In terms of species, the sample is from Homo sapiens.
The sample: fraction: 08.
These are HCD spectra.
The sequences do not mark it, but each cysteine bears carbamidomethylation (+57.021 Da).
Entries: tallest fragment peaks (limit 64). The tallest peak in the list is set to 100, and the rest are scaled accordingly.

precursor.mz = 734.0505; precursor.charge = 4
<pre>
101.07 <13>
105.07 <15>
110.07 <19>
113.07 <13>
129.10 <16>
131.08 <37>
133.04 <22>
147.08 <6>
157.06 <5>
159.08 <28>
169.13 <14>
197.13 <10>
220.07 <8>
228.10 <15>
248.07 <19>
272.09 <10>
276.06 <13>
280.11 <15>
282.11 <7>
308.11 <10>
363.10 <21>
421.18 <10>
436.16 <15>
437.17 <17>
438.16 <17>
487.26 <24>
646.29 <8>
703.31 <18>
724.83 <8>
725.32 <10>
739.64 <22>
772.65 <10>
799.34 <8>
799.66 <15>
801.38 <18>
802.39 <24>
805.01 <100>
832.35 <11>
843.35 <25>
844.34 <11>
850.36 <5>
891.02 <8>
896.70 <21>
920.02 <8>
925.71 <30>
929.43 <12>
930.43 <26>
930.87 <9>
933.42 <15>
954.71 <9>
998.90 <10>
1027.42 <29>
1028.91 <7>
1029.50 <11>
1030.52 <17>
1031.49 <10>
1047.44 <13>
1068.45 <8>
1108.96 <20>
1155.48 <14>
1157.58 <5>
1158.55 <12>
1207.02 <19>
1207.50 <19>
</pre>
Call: ASSCDPVYGHCLNCQHNTEGPQCNK
Conf.: 99%
Elemental formula: C116H177N39O43S4 | Theoretical neutral mass: 2932.1745 Da | Intensity explained: 60% | Bonds covered: 17 of 24 | Protein: Basement membrane-specific heparan sulfate proteoglycan core protein (HSPG2, P98160) | Position in protein: 770-794 | Organism: Homo sapiens | Observed mass: 2932.173 Da | Residues whose order the peaks leave open: H10-C11, L12-H16, P21-Q22, N24-K25
Assigned peaks:
<pre>
101.07 <13> = immonium Q
105.07 <15> = ?
110.07 <19> = immonium H
113.07 <13> = ?
129.10 <16> = y1-H2O
131.08 <37> = y2^2
133.04 <22> = immonium C(cam)
147.08 <6> = ?
157.06 <5> = ?
159.08 <28> = b2
169.13 <14> = int(PV-CO)
197.13 <10> = int(PV)
220.07 <8> = int(SC-CO)
228.10 <15> = b3-H2O
248.07 <19> = int(SC)
272.09 <10> = ?
276.06 <13> = int(CD)
280.11 <15> = ?
282.11 <7> = ?
308.11 <10> = ?
363.10 <21> = int(SCD)
421.18 <10> = y3
436.16 <15> = ?
437.17 <17> = ?
438.16 <17> = ?
487.26 <24> = ?
646.29 <8> = y5
703.31 <18> = y6
724.83 <8> = ?
725.32 <10> = ?
739.64 <22> = y18^3
772.65 <10> = y19^3
799.34 <8> = ?
799.66 <15> = ?
801.38 <18> = ?
802.39 <24> = ?
805.01 <100> = y20^3
832.35 <11> = y7
843.35 <25> = y21^3
844.34 <11> = ?
850.36 <5> = y14^2
891.02 <8> = ?
896.70 <21> = y22^3
920.02 <8> = ?
925.71 <30> = y23^3
929.43 <12> = ?
930.43 <26> = ?
930.87 <9> = ?
933.42 <15> = y8
954.71 <9> = y24^3
998.90 <10> = y16^2
1027.42 <29> = y17^2
1028.91 <7> = ?
1029.50 <11> = ?
1030.52 <17> = ?
1031.49 <10> = ?
1047.44 <13> = y9
1068.45 <8> = ?
1108.96 <20> = y18^2
1155.48 <14> = ?
1157.58 <5> = ?
1158.55 <12> = ?
1207.02 <19> = y20^2
1207.50 <19> = ?
</pre>